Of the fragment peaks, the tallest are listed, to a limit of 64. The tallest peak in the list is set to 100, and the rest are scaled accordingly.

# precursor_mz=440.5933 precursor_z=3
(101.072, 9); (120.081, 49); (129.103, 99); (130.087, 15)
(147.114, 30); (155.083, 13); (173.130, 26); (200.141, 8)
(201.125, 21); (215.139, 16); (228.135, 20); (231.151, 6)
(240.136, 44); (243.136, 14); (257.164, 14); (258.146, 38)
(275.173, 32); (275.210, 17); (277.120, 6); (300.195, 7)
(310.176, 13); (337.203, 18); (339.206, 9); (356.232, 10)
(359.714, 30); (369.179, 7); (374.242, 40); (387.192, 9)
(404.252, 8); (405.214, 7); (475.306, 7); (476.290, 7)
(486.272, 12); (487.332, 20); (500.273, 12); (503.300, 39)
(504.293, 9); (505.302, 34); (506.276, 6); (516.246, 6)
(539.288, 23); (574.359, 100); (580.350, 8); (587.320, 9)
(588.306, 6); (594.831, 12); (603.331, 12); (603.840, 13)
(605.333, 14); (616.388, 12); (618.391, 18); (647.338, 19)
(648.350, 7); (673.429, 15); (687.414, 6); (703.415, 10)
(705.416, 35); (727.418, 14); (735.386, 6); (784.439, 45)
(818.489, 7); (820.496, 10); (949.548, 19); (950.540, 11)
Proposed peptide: IEKEFVSLVQK
Probability correct: 99%
Modifications: none | Molecular formula: C61H102N14O18 | Calculated mass: 1318.7497 Da | Explained intensity: 50% | Cleavages seen: 10 of 10 | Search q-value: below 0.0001 | From protein: Purine nucleoside phosphorylase (DEACI_2543, A0A8S0W8U4) | Organism: Acididesulfobacillus acetoxydans | Order not shown by the fragments: none
Ions assigned:
m/z 574.359: y_5
m/z 129.103: y_1-H2O
m/z 120.081: imm(F)
m/z 374.242: y_3
m/z 258.146: y_2-NH3
m/z 275.173: y_2
m/z 147.114: y_1
m/z 487.332: y_4
m/z 949.548: y_8
m/z 647.338: b_5
m/z 215.139: a_2
m/z 130.087: y_1-NH3
m/z 673.429: y_6
m/z 257.164: y_2-H2O
m/z 243.136: b_2
m/z 603.840: y_10²⁺
m/z 594.831: y_10-H2O²⁺
m/z 500.273: b_4
m/z 820.496: y_7
m/z 101.072: imm(Q)
m/z 387.192: internal EKE
m/z 405.214: internal KEF
m/z 300.195: internal VSL
m/z 369.179: internal EKE-H2O
Likely also present: KNIFISLTEKK [z=3] - y_2 275.210, b_3 356.232, y_3 404.252, b_4 503.300, y_4 505.302, b_5 616.388, b_6 703.415, y_6 705.416

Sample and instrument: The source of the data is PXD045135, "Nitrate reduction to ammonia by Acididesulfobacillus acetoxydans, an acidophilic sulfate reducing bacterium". Organism: Acididesulfobacillus acetoxydans. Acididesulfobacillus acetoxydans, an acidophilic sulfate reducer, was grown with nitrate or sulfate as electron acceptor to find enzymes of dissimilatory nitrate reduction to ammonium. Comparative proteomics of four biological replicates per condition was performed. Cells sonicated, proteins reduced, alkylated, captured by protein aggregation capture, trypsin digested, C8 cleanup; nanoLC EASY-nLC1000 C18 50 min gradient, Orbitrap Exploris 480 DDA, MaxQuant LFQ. Experimental condition: strain: DSM 29876; material: cells; medium: anoxic basal medium with glycerol and yeast extract; time: mid-exponential phase; treatment: nitrate as electron acceptor (20 mM nitrate). Digestion was done with trypsin. Instrument and fragmentation method: Orbitrap Exploris 480, HCD.